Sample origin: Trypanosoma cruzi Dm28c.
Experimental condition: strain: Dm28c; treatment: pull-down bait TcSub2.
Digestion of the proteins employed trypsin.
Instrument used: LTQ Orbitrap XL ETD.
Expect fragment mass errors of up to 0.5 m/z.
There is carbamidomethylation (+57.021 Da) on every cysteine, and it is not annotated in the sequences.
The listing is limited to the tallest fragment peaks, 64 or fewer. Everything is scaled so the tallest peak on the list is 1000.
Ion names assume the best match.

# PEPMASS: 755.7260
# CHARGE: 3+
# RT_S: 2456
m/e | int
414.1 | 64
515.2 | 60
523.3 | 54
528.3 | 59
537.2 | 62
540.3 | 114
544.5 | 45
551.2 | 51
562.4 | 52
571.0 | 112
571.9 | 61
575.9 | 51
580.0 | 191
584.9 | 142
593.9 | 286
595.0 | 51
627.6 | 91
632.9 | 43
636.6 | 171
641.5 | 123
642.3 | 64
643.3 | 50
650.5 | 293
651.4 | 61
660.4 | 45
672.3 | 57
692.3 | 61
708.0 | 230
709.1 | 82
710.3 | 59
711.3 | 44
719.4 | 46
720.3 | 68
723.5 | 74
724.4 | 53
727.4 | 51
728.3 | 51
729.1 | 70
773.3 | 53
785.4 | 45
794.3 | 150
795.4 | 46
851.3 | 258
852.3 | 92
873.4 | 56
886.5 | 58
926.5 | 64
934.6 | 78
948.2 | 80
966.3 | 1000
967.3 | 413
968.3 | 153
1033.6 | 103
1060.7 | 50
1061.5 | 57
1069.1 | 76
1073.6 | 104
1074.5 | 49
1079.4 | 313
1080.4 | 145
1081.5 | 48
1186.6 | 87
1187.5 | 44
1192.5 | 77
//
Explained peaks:
m/z 414.1: b4
m/z 515.2: b5
m/z 537.2: b10++
m/z 540.3: y11++
m/z 551.2: y5
m/z 593.9: b11++
m/z 641.5: b12-H2O++
m/z 650.5: b12++
m/z 708.0: b13++
m/z 719.4: y7-H2O
m/z 794.3: y8
m/z 795.4: y8 isotope
m/z 851.3: y9
m/z 852.3: y9 isotope
m/z 873.4: b8
m/z 926.5: y18++
m/z 966.3: y10
m/z 967.3: y10 isotope
m/z 1033.6: y20++
m/z 1061.5: y11-H2O
m/z 1069.1: y21++
m/z 1073.6: b10
m/z 1074.5: b10 isotope
m/z 1079.4: y11
m/z 1080.4: y11 isotope
m/z 1186.6: b11
m/z 1187.5: b11 isotope
m/z 1192.5: y12
What it could be: {"KATITKDDTVLLN(deam)GGGESSMVK": "98%"}
Mods: deamidation on N13
Chemical formula: C95H165N25O36S
Mass error: -0.4 ppm
Share of listed intensity explained: 63%
Backbone bonds with an ion: 11 of 21
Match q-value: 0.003
Neutral mass: 2264.156 Da
Order not fixed by the main ion series: T3-I4, K6-D8, T9-V10, G15-E17, S18-K22